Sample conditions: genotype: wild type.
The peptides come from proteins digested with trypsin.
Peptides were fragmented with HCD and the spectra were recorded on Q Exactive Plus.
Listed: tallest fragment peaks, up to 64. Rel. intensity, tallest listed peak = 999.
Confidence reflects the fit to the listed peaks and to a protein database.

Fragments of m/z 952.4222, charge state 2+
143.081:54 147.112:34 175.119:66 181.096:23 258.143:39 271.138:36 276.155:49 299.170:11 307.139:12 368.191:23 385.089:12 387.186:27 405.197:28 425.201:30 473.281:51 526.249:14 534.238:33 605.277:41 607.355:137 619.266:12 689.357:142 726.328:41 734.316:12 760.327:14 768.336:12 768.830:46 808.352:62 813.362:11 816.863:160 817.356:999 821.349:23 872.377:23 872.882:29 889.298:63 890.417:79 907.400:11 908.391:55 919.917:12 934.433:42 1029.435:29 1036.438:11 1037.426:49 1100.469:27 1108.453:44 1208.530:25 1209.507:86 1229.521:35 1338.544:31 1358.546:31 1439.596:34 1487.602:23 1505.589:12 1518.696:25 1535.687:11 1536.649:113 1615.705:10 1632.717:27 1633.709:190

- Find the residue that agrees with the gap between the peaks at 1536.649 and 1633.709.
  Difference 97.060, in line with proline (P) (residue mass 97.053).

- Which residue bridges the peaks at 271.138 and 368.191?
  Observed difference: 97.053. Matching residue: proline (P). Residue mass: 97.053.

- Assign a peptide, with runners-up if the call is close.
  AAQPPTETAESSQ[+0.9840]AEEEK, 99%

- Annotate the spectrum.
  817.356 y15^2, 1633.709 y15, 1536.649 y14, 1209.507 y11, 808.352 y15-18^2, 908.391 y8, 143.081 b2, 1037.426 y9, 276.155 y2, 768.830 y14^2, 1108.453 y10, 605.277 y5, 258.143 y2-18, 271.138 b3, 1439.596 y13, 147.112 y1, 534.238 y4, 1338.544 y12, 425.201 internal PPTE, 872.882 y16-17^2, 405.197 y3, 387.186 y3-18, 872.377 y16-18^2, 368.191 b4, 821.349 y7, 526.249 internal PPTET, 760.327 y14-17^2, 734.316 y6, 1615.705 y15-18

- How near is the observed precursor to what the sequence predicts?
  The calculated value is m/z 952.4238, and the resulting error is -1.7 ppm.

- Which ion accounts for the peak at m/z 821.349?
  The identity of the m/z 821.349 peak is y7: the last 7 residues (SQAEEEK), charge 1+.

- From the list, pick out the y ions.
  y1, y2, y3, y4, y5, y6, y7, y8, y9, y10, y11, y12, y13, y14 and y15.

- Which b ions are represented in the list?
  b2, b3 and b4.